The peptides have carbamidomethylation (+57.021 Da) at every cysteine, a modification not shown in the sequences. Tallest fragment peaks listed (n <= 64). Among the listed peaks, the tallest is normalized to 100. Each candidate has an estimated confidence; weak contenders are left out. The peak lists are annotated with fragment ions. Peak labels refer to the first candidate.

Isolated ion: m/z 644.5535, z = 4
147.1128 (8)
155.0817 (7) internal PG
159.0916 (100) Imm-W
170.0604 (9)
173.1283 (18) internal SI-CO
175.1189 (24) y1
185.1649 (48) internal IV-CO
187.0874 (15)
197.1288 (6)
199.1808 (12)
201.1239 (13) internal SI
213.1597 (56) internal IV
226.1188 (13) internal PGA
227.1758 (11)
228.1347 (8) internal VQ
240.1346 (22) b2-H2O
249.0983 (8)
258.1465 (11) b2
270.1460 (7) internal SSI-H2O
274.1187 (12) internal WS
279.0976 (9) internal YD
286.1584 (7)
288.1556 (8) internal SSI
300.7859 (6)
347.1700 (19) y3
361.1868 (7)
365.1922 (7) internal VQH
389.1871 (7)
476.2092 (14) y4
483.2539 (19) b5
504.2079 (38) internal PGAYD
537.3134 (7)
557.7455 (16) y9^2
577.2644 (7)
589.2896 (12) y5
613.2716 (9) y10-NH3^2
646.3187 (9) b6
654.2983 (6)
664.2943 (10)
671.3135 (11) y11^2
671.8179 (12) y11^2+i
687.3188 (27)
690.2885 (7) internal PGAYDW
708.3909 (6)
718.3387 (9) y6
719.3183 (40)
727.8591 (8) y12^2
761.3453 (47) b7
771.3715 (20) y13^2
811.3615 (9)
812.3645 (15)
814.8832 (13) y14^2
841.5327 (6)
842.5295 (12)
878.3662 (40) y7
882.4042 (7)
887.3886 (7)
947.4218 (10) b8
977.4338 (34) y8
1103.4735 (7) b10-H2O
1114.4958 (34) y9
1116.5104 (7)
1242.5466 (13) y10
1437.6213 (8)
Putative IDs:
1) KEPGAYDWSSIVQHVCELEGDR - 99%
PTMs: only the fixed ones | Chemical formula: C111H167N31O38S | Error: +1.5 ppm | Matched intensity: 74% | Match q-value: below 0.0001 | Observed mass: 2574.185 Da

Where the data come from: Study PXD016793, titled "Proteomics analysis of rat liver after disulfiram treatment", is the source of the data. This sample is of Rattus norvegicus origin. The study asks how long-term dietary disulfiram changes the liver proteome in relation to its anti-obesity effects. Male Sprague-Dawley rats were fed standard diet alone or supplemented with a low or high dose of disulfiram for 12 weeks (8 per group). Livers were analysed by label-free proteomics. Sample details: strain: Sprague-Dawley; material: liver; treatment: disulfiram; dose: 100 mg/kg body weight; medium: standard diet; time: 12 weeks. The protease here was trypsin. How were the spectra acquired? On Q Exactive, using HCD.